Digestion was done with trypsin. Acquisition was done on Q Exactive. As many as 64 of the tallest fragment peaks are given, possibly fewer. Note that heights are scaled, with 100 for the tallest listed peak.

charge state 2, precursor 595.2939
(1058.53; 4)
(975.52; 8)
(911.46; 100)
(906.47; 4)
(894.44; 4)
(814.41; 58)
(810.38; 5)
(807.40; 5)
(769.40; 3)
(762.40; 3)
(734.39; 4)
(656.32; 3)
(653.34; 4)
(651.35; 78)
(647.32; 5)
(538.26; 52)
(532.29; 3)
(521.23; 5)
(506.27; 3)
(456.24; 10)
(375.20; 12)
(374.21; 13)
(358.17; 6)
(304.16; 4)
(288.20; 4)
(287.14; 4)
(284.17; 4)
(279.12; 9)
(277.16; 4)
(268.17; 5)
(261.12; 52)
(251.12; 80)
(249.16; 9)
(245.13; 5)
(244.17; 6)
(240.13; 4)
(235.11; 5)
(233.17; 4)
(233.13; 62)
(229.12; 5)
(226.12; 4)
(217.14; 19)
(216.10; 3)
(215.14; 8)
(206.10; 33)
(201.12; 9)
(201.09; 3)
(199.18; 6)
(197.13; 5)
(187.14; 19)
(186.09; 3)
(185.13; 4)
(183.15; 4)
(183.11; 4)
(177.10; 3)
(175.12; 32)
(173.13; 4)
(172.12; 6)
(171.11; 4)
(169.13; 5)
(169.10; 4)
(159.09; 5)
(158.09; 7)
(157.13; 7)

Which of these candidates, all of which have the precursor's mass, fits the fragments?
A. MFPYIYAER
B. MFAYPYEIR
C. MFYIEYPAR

A
Matching b and y ions: 10 for A, 6 for B and 6 for C.

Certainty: 0.99
Labelled peaks:
| m/z | ion |
|---|---|
| 175.12 | y1 |
| 304.16 | y2 |
| 375.20 | y3 |
| 538.26 | y4 |
| 651.35 | y5 |
| 814.41 | y6 |
| 911.46 | y7 |
| 456.24 | y7++ |
| 1058.53 | y8 |
| 279.12 | b2 |
| 158.09 | y1-NH3 |
| 287.14 | y2-NH3 |
| 358.17 | y3-NH3 |
| 521.23 | y4-NH3 |
| 261.12 | y4-NH3++ |
| 894.44 | y7-NH3 |
| 251.12 | a2 |
| 201.09 | int AE |
| 235.11 | int YA |
| 245.13 | int FP |
| 249.16 | int YI-CO |
| 277.16 | int YI |
| 374.21 | int PYI |